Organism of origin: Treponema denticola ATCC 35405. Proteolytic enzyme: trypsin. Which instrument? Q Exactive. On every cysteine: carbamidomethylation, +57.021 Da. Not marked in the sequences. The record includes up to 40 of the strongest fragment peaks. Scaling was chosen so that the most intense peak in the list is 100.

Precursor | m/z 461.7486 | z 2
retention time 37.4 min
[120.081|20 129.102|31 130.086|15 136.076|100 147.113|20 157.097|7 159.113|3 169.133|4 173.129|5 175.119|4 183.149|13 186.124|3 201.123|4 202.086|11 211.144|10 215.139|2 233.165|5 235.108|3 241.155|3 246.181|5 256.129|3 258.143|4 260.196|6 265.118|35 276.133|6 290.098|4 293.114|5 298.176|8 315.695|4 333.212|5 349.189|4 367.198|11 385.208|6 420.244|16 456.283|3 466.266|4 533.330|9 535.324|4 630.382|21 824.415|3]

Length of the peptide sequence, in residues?
Number of residues: 8.

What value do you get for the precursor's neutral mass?
Using (m/z − 1.00728) × 2, the mass is 921.483 Da.

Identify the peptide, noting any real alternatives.
  YEPLSSVK (confidence 0.99)

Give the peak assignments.
129.10	y1-H2O
130.09	y1-NH3
136.08	Imm-Y
147.11	y1
173.13	int. LS-CO
183.15	int. PL-CO
201.12	int. LS
211.14	int. PL
246.18	y2
265.12	a2
293.11	b2
298.18	int. PLS
315.70	y6^2
333.21	y3
385.21	int. PLSS
420.24	y4
533.33	y5
630.38	y6

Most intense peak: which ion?
That peak, m/z 136.076, is Imm-Y: the immonium ion of tyrosine.

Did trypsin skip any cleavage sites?
Missed sites: 0.

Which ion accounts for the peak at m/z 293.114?
Assignment for m/z 293.114: b2, i.e. the first 2 residues (YE), charge 1+.

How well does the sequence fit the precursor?
Referenced to the computed m/z of 461.7477, the error is +2.1 ppm.